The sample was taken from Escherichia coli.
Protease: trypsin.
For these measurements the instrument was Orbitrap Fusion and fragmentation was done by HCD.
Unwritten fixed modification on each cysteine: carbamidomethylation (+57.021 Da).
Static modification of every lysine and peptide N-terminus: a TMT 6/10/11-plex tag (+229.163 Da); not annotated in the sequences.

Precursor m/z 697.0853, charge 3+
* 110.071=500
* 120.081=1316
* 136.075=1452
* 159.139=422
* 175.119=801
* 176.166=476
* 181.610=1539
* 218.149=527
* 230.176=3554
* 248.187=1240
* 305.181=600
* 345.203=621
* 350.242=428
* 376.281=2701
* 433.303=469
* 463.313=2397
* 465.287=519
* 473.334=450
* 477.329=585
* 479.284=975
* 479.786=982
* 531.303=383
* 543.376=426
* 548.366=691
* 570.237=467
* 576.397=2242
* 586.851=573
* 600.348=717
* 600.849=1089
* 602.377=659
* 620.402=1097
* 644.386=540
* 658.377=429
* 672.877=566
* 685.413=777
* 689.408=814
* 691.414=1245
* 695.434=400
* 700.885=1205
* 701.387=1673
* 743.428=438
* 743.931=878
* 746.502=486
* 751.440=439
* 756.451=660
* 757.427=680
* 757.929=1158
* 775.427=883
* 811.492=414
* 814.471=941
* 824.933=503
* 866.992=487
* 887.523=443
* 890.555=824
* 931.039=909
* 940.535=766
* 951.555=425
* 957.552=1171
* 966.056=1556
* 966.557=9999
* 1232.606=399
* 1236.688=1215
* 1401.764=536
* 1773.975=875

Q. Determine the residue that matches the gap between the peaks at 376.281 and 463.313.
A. Peak-to-peak difference 87.032; matches serine (S), residue mass 87.032.

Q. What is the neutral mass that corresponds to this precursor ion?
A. Using (m/z − 1.00728) × 3, the mass is 2088.234 Da.

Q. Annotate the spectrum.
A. 350.242 [b4++], 376.281 [y1], 463.313 [y2], 479.284 [b6++], 479.786 [b6++ 13C], 543.376 [b3], 576.397 [y3], 600.348 [b8++], 691.414 [precursor-NH3+++], 700.885 [b11++], 701.387 [b11++ 13C], 746.502 [y5], 757.427 [b12++], 757.929 [b12++ 13C], 811.492 [b5-NH3], 890.555 [y7], 940.535 [b6-NH3], 957.552 [b6]

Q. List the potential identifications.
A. SLLREEIEGSGILSK
Certainty: very high

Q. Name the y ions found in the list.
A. y1, y2, y3, y5 and y7.

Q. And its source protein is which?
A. DNA-directed RNA polymerase subunit beta (rpoB, P0A8V4), residues 408 to 422.

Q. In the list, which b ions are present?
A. b3, b4, b6, b8, b11 and b12.

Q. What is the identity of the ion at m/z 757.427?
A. m/z 757.427 is due to b12++, that is, the first 12 residues (SLLREEIEGSGI), charge 2+.